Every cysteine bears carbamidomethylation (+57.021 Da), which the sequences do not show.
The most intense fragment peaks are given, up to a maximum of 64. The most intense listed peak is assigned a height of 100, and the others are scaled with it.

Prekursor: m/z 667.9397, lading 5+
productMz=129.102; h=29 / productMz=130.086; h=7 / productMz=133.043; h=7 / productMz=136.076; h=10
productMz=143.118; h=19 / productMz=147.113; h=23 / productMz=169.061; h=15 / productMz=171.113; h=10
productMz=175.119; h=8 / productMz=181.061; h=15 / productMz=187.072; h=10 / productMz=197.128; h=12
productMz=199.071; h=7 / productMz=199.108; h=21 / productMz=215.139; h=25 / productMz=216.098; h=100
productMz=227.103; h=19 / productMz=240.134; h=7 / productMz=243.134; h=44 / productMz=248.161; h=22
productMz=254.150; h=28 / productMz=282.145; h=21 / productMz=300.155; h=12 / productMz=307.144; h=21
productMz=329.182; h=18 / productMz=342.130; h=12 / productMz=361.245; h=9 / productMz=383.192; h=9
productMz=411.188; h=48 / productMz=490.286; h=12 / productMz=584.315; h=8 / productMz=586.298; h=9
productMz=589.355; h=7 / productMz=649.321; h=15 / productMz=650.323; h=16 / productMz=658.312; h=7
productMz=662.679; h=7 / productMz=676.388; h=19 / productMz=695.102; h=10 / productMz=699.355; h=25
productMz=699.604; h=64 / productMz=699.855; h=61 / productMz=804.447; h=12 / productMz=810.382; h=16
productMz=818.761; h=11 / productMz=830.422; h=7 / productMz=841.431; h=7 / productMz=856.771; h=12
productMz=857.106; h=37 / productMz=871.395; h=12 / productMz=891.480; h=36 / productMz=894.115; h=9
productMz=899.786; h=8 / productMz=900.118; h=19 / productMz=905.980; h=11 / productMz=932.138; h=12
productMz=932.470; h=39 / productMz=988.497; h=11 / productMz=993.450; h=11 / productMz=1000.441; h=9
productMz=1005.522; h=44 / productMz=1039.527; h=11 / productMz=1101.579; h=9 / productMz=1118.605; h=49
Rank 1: EGLELPEDEEEKKKQEEKKTKFENLCK
Conf.: probable, 90%
Mods: only the fixed ones
Elemental formula: C143H235N37O52S
Calculated mass: 3334.6603 Da
Share of listed intensity explained: 26%
Backbone bonds with an ion: 11 of 26
Observed mass: 3334.662 Da
Residues whose order the peaks leave open: E1-G2, E4-L5, D8-K14, Q15-K18, T20-K21, F22-L25
Assignments: y1 (147.113) | y2 (307.144) | y6 (810.382) | y8 (1039.527) | y9 2+ (584.315) | y13 2+ (841.431) | y20 3+ (856.771) | y21 3+ (899.786) | y22 3+ (932.138) | b2 (187.072) | b3 (300.155) | y1-H2O (129.102) | y1-NH3 (130.086) | b2-H2O (169.061) | b3-H2O (282.145) | b4-H2O (411.188) | immonium C(cam) (133.043) | y20 3+ isotope (857.106) | y21 3+ isotope (900.118)
Likely also present: SQLNSQSVEITK [z=2] - b2 (216.098) | y2 (248.161) | b3 (329.182) | y3 (361.245) | y4 (490.286) | y5 (589.355) | b6 (658.312) | y6 (676.388) | y7 (804.447) | y8 (891.480) | y9 (1005.522) | y10 (1118.605)

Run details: Origin (species): Homo sapiens. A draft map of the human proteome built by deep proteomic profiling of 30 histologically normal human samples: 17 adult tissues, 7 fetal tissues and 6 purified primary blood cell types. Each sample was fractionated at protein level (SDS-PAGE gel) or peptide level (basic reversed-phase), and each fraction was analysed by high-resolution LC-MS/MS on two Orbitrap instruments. Proteins were cut into peptides with trypsin. Method used for fragmentation: HCD.